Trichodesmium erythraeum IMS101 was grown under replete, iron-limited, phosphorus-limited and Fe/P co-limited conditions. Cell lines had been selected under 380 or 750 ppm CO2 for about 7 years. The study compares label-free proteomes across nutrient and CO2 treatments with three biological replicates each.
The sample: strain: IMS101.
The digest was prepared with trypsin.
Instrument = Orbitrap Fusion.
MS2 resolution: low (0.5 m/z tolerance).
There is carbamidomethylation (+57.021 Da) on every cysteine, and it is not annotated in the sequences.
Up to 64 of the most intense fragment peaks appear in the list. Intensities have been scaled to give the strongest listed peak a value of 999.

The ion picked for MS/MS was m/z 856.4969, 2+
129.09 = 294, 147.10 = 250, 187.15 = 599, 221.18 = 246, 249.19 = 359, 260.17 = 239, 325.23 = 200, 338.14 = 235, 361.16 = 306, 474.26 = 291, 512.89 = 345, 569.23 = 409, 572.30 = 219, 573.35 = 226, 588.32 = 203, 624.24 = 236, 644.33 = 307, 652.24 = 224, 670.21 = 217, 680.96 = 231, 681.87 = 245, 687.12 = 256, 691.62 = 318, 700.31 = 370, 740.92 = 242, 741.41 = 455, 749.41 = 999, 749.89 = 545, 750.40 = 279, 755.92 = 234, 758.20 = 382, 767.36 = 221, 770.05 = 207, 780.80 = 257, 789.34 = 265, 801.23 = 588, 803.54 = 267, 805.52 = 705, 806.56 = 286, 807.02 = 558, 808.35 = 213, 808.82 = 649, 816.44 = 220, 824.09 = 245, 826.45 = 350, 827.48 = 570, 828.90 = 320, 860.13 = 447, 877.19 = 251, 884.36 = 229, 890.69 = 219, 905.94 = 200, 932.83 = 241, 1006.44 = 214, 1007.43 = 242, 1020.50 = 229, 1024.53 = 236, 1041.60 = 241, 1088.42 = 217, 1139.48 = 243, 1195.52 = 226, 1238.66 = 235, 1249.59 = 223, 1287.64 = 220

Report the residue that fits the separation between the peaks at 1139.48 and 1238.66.
The match is valine (V): gap 99.18, residue mass 99.07.

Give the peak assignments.
y1 +K	147.10
y2 +I	260.17
y3 +T	361.16
y4 +L	474.26
y5 +V	573.35
y7 +EV	801.23
y11	1287.64
y11^2	644.33
y13^2 +PL	749.41
b10	1139.48
b11 +V	1238.66
y1-H2O	129.09
a2	187.15

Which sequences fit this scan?
TLPLNEDKEVVLTIK
Estimated confidence: 0.99

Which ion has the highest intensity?
mz=749.41; ion=y13^2; description=the last 13 residues (PLNEDKEVVLTIK), charge 2+